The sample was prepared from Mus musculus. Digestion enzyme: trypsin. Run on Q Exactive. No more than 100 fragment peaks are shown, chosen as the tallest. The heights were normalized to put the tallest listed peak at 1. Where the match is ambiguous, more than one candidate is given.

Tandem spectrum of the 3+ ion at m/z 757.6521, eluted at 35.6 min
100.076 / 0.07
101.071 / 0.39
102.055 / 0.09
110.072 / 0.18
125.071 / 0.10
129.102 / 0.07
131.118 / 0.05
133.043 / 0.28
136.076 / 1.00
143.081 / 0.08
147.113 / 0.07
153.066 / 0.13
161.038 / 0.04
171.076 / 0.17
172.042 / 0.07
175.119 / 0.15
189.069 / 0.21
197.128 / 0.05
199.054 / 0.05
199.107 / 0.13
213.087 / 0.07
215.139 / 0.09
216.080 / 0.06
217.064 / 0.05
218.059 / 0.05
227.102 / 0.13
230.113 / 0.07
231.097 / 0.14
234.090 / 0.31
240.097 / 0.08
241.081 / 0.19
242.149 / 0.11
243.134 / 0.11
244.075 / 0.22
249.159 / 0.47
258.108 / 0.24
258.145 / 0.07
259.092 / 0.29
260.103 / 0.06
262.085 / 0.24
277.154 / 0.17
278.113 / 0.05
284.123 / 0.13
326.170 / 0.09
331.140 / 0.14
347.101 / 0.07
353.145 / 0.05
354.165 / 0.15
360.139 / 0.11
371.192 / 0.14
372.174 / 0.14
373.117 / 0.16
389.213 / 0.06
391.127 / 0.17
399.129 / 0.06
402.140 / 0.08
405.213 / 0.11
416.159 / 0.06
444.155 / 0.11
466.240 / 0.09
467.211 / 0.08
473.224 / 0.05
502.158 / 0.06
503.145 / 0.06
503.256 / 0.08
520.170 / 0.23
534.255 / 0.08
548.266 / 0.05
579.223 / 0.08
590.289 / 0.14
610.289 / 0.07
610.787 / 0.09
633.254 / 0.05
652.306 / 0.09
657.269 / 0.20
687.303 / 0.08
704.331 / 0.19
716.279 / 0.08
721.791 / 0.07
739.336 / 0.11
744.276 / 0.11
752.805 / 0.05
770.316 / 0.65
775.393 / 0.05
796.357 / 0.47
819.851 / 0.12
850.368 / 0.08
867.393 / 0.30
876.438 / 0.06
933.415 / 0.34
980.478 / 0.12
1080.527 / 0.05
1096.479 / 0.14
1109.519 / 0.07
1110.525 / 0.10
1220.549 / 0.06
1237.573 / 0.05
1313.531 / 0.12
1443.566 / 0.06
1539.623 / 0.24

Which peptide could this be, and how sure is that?
#1 C(cam)TEELVPEGC(cam)YHGSGEQYR (prob. 0.99)

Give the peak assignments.
175.119 y(1)
466.240 y(3)
652.306 y(5)
739.336 y(6)
796.357 y(7)
933.415 y(8)
467.211 y(8)^2+
1096.479 y(9)
1313.531 y(11)
657.269 y(11)^2+
721.791 y(12)^2+
1539.623 y(13)
770.316 y(13)^2+
819.851 y(14)^2+
262.085 b(2)
391.127 b(3)
520.170 b(4)
633.254 b(5)
867.393 y(15)-H2O^2+
244.075 b(2)-H2O
373.117 b(3)-H2O
502.158 b(4)-H2O
133.043 a(1)
234.090 a(2)
197.128 internal-VP
199.107 internal-PE-CO
213.087 internal-TE-H2O
215.139 internal-EL-CO
218.059 internal-GC(cam)
227.102 internal-PE
230.113 internal-EQ-CO
231.097 internal-TE
240.097 internal-EQ-H2O
241.081 internal-EE-H2O
243.134 internal-EL
258.108 internal-EQ
259.092 internal-EE
284.123 internal-PEG
326.170 internal-VPE
347.101 internal-EGC(cam)
354.165 internal-EEL-H2O
360.139 internal-TEE
372.174 internal-EEL
444.155 internal-PEGC(cam)
473.224 internal-TEEL
744.276 internal-PEGC(cam)YH
101.071 imm. Q
102.055 imm. E
110.072 imm. H
136.076 imm. Y
Likely co-fragmented peptide: YLQEIYNSNNQK [z=2] - y(1) 147.113, b(2) 277.154, y(3) 389.213, b(3) 405.213, y(4) 503.256, b(4) 534.255, y(5) 590.289, y(6) 704.331, y(8) 980.478, y(9) 1109.519, y(10) 1237.573